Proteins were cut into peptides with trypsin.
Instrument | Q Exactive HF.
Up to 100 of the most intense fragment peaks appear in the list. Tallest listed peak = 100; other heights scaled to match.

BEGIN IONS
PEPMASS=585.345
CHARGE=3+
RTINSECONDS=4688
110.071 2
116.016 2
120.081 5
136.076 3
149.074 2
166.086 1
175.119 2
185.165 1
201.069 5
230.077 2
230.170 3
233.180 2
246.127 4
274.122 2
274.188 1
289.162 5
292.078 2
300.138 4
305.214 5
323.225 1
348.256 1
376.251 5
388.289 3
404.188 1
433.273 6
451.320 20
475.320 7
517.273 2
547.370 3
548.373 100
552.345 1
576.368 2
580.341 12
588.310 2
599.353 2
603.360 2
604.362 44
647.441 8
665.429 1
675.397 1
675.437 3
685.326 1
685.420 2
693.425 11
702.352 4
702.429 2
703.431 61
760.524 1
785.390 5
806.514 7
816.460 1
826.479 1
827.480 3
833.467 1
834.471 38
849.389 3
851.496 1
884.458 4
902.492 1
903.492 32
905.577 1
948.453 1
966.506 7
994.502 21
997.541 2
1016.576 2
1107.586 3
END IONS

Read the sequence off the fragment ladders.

The precursor m/z of 585.345 at charge 3+ translates to a neutral mass of 1753.013 Da.

y-ion series, C-terminus onward, starting at 19.018 (water plus a proton):
y1 451.320: +432.302 = K(+304.21)
y2 548.373: +97.053 = P
y3 647.441: +99.068 = V
y4 760.524: +113.083 = L/I
The gap from the last y ion to the whole peptide (MH+) is 993.50, which corresponds to a gap, left open

From the N-terminus, the b series, with one proton (1.007) as its origin:
b1 376.251: +375.244 = A with the terminal +304.21
b2 475.320: +99.069 = V
b3 604.362: +129.042 = E
b4 703.431: +99.069 = V
b5 834.471: +131.040 = M
b6 994.502: +160.031 = C(+57.02)
b7 1107.586: +113.084 = L/I
Gap from the last b ion to MH+ - H2O: 628.42 = a gap, left open

Match = (tmtpro)-AVEVMC(cam)IVPK(tmtpro), mass (calc.) = 1753.013 Da. Telling L from I takes more than these masses.

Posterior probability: 99%
Ion assignments:
* 246.127 = internal C(cam)I-CO
* 274.122 = internal C(cam)I
* 292.078 = internal MC(cam)
* 305.214 = tag ion
* 348.256 = a1
* 376.251 = b1
* 451.320 = y1
* 475.320 = b2
* 548.373 = y2
* 576.368 = a3
* 604.362 = b3
* 647.441 = y3
* 675.437 = a4
* 685.420 = b4-H2O
* 703.431 = b4
* 760.524 = y4
* 816.460 = b5-H2O
* 834.471 = b5
* 966.506 = a6
* 994.502 = b6
* 1107.586 = b7